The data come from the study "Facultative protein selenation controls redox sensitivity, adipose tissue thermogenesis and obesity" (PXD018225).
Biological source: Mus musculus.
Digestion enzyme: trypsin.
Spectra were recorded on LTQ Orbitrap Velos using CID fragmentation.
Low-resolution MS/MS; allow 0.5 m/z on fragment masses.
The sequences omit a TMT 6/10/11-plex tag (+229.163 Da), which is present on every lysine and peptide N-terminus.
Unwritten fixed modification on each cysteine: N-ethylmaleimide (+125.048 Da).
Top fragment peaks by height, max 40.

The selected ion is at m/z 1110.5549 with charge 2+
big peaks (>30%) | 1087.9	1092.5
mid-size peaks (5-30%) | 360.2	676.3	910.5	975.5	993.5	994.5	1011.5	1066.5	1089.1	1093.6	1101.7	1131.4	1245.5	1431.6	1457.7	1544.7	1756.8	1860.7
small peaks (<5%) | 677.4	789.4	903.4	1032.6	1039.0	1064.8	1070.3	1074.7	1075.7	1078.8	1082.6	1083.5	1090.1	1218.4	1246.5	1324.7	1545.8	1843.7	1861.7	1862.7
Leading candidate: FSPDLWGVSVCTVDGQR (confidence 99%)
Formula: C96[13C]4H151N24[15N]O30S
Calculated monoisotopic mass: 2219.0884 Da
Matched intensity: 29%
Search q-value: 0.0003
Observed mass: 2219.095 Da
Annotation:
y3: 360.2
y7: 903.4
y11: 1245.5
y12: 1431.6
y13: 1544.7
y15: 1756.8
y16: 1843.7
b4: 676.3
b5: 789.4
b6: 975.5
b7: 1032.6
b8: 1131.4
b9: 1218.4
b14: 1860.7
precursor-H2O^2: 1101.7
b4 M+1: 677.4
y11 M+1: 1246.5
b14 M+1: 1861.7